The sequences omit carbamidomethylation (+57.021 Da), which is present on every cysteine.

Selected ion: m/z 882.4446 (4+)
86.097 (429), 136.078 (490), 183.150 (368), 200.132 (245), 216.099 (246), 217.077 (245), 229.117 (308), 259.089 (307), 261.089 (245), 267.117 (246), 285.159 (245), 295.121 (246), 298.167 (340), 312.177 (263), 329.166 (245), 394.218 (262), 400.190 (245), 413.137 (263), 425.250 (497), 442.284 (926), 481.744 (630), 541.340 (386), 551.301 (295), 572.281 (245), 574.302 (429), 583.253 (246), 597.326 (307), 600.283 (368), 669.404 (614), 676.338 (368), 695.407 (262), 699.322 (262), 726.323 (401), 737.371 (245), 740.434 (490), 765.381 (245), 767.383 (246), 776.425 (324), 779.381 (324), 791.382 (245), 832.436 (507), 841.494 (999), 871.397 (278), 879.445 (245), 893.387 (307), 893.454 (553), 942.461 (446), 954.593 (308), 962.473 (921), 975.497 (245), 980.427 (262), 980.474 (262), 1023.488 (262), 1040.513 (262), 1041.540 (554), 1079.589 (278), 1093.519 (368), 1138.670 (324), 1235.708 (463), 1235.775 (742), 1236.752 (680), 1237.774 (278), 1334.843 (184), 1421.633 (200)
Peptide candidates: {"AVENTVQEAVGQDEAVYMEEVPLALTAQVPGLR": 0.60}
Observed mass: 3525.749 Da
Peaks accounted for: 86.097 -> Imm-L/I, 136.078 -> Imm-Y, 285.159 -> int VGQ, 425.250 -> y4-NH3, 442.284 -> y4, 541.340 -> y5, 669.404 -> y6, 740.434 -> y7, 841.494 -> y8, 942.461 -> b9, 954.593 -> y9, 1041.540 -> b10, 1235.775 -> y12, 1334.843 -> y13

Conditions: The sample under study is from Homo sapiens. Recorded for this sample: material: induced pluripotent stem cells; strain: 32R1-P32. Cleaved with trypsin. Data were collected on TripleTOF 5600.